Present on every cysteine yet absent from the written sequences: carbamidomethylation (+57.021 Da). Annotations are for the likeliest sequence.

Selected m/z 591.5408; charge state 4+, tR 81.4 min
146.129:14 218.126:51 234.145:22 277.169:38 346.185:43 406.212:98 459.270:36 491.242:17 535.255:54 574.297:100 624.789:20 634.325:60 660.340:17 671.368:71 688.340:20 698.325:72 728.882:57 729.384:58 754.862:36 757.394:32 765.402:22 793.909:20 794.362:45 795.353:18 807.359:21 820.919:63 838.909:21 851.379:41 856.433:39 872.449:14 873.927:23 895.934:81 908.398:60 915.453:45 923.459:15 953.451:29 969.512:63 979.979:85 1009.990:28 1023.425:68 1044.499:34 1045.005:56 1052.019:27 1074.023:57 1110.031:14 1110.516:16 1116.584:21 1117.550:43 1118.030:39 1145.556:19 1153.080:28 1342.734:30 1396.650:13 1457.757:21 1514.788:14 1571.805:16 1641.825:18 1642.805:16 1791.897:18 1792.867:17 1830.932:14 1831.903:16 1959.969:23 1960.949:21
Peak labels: 234.145 = y2, 872.449 = y8, 218.126 = z2, 346.185 = z3, 459.270 = z4, 574.297 = z5, 688.340 = z6, 856.433 = z8, 969.512 = z9, 1116.584 = z10, 671.368 = z12++, 728.882 = z13++, 757.394 = z14++, 915.453 = z17++, 979.979 = z18++, 1044.499 = z19++, 146.129 = c1, 277.169 = c2, 406.212 = c3, 535.255 = c4, 634.325 = c5, 794.362 = c6, 851.379 = c7, 908.398 = c8, 1023.425 = c9, 624.789 = c11++, 698.325 = c12++, 754.862 = c13++, 838.909 = c15++, 895.934 = c16++, 953.451 = c17++, 1009.990 = c18++, 1074.023 = c19++, 1342.734 = z12+H, 1514.788 = z14+H, 1571.805 = z15+H, 729.384 = z13++ isotope, 1045.005 = z19++ isotope
Match: KMEEVCGGDKPFLAPNDLQSK [0.99]
Modified residues: only the fixed ones | Elemental formula: C101H163N27O34S2 | Calculated monoisotopic mass: 2362.1297 Da | Matched intensity: 75% | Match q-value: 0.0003 | From protein: Atlastin-1 (Atl1, Q8BH66) | Position in protein: 370-390 | Precursor neutral mass: 2362.134 Da

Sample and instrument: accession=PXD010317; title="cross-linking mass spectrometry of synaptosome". This one is from Mus musculus. Experimental condition: run type: fraction series; strain: C57BL/6; material: cerebellum; extract: synaptosome fraction; treatment: DSSO cross-linking; fraction: SCX fraction 18. Digestion enzyme: trypsin. How were the spectra acquired? On LTQ Orbitrap Elite, using ETD.